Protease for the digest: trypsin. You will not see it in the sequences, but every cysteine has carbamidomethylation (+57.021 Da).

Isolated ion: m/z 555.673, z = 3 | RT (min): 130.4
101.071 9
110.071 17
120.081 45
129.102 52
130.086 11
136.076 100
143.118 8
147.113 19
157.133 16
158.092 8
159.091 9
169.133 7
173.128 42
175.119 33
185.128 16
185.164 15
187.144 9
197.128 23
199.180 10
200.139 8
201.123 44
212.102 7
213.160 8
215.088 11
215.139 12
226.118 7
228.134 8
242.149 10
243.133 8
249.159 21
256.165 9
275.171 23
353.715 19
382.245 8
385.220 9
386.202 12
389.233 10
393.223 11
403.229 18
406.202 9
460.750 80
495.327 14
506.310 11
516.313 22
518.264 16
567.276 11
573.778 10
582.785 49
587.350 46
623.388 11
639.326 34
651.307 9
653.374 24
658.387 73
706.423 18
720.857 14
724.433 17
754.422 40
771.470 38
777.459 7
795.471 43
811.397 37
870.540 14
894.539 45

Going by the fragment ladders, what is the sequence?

The 3+ precursor ion, m/z 555.673, has neutral mass 1663.997 Da.

y series, read from the C-terminus, beginning at water plus a proton (19.018):
y1 147.113: +128.095 = K
y ion 275.171: +128.058 = possibly Q, or A + G (order not shown)
y ion 403.229: +128.058 = Q
y ion 516.313: +113.084 = L/I
y ion 587.350: +71.037 = A
y ion 658.387: +71.037 = A
y ion 771.470: +113.083 = L/I
y ion 870.540: +99.070 = V
Difference between MH+ and the last y ion: 794.46 = a gap, left open

Start at 1.007 (a proton) and follow the b series from the N-terminus:
b ion 382.245: +381.238 = a gap, left open
b ion 495.327: +113.082 = L/I
b ion 623.388: +128.061 = Q
b ion 724.433: +101.045 = T
b ion 795.471: +71.038 = A
b ion 894.539: +99.068 = V

The steps fix <381.238>LQTAVLAALQ<128.058>K, where a mass stands for residues that they leave open. Mass does not tell L from I, so L stands for either.

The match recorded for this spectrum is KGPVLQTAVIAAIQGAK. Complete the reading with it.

Gap 381.238 -> KGPV (381.238)
Gap 128.058 -> GA (128.059)
Peptide mass: 1663.998 Da (calculated).

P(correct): 0.99
Peaks accounted for:
658.387: y7
129.102: y1-H2O
587.350: y6
894.539: b9
201.123: y2-NH3
795.471: b8
771.470: y8
275.171: y3
516.313: y5
353.715: b7-H2O^2+
147.113: y1
706.423: b7-H2O
403.229: y4
724.433: b7
495.327: b5
870.540: y9
386.202: y4-NH3
623.388: b6
130.086: y1-NH3
389.233: b8-H2O^2+
101.071: immonium Q
256.165: int IAA
385.220: y4-H2O
382.245: b4
200.139: y2-H2O
777.459: b8-H2O